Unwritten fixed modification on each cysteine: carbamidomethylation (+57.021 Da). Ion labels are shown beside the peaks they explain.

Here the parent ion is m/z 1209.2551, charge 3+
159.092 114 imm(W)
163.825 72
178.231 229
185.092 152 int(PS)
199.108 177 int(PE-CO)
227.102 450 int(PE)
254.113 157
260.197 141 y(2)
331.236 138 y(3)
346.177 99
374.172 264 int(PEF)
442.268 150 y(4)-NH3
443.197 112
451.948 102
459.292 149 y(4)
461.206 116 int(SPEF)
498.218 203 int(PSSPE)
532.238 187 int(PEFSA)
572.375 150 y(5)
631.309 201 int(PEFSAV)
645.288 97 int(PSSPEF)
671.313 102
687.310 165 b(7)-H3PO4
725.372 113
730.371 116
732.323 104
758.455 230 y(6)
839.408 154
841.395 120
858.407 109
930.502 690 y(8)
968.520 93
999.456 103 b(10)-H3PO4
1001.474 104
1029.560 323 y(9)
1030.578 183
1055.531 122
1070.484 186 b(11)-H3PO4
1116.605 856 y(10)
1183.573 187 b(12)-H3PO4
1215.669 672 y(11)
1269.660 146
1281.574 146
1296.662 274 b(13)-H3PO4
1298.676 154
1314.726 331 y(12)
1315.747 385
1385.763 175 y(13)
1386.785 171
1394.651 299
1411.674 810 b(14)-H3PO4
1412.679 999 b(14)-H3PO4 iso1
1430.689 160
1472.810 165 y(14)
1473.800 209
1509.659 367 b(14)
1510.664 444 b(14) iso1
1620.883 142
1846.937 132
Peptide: TGS(ph)ESSRPNTALLDPSSPEFSAVVSVGDWLQAIK
Confidence in the match: 0.30
Other possibilities: TGSES(ph)SRPNTALLDPSSPEFSAVVSVGDWLQAIK, probability 0.30; TGSESS(ph)RPNTALLDPSSPEFSAVVSVGDWLQAIK, probability 0.20; T(ph)GSESSRPNTALLDPSSPEFSAVVSVGDWLQAIK, probability 0.20
Localization is not certain.
Neutral mass: 3624.743 Da

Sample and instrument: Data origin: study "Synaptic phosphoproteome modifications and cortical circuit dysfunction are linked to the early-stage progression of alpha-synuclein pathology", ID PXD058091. The sample was taken from Mus musculus. The sample: strain: C57; material: sensorimotor cortex homogenate; treatment: alpha-synuclein preformed fibrils; time: 3 months post-injection; extract: phosphopeptide enrichment (PolyMAC). Digestion: trypsin. Acquisition details: instrument Orbitrap Fusion Lumos, fragmentation HCD.